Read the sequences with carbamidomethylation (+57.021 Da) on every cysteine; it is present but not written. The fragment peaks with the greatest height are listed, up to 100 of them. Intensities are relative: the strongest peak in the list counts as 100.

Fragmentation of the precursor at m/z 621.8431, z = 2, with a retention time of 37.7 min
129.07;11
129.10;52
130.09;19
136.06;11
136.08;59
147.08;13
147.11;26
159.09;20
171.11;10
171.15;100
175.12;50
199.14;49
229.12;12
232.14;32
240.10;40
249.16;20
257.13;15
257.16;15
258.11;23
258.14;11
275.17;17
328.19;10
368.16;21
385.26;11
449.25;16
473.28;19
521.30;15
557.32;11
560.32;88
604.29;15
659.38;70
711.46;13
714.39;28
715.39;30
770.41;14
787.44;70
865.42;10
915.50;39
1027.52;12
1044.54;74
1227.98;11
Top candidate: VVEQQVSAQVR (0.99)
Calculated mass: 1241.6728 Da | Precursor error: -0.9 ppm | Intensity explained: 61% | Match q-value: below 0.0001 | Organism: Cupriavidus metallidurans
What each peak is: a2 171.15; y5 560.32; y9 1044.54; y7 787.44; y6 659.38; y1 175.12; b2 199.14; internal-EQ-H2O 240.10; y8 915.50; internal-EQ 258.11; y4 473.28; y8-H2O^2 449.25; y2-NH3 257.16; internal-QQ 257.13; b7 770.41; y9-NH3 1027.52; internal-VE 229.12; internal-VSA 258.14; b3 328.19

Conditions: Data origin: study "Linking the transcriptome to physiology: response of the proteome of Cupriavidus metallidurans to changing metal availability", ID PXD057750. The specimen is from Cupriavidus metallidurans CH34. Sample conditions: medium: Tris-buffered mineral salt medium with sodium gluconate. For digestion, trypsin was used. Measured on Orbitrap Exploris 480 (HCD).